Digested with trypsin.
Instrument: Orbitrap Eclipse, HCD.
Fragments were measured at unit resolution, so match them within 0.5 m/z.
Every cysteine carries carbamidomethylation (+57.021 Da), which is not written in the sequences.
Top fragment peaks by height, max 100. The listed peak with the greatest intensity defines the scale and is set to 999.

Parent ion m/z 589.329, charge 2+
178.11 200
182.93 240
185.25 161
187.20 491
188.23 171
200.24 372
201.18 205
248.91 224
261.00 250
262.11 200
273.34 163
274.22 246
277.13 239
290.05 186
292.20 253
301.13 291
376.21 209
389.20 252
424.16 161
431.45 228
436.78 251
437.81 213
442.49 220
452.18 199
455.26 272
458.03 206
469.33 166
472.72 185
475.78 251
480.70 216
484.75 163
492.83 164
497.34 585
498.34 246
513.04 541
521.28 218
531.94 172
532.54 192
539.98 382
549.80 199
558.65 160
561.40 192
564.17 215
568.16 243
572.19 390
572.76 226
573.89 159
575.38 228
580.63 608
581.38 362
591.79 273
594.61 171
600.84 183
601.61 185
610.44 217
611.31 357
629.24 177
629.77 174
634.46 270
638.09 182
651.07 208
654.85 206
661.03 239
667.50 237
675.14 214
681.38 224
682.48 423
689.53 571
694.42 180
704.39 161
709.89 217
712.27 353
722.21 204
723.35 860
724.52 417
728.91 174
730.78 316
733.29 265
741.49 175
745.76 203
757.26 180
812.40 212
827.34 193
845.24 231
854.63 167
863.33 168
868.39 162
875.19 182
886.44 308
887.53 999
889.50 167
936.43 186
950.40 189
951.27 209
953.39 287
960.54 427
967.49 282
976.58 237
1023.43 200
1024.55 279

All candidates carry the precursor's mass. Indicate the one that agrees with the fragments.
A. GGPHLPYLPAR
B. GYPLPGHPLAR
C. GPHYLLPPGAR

C; GPHYLLPPGAR. The b and y ion matches total 2 for A, 2 for B and 12 for C.

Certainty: fairly confident, 90%
Assignments: 723.35 = y7, 580.63 = precursor-H2O^2, 497.34 = y5, 724.52 = y7 13C, 886.44 = y8, 455.26 = b4, 292.20 = b3, 274.22 = b3-H2O, 498.34 = y5 13C, 568.16 = b5, 681.38 = b6, 610.44 = y6, 1023.43 = y9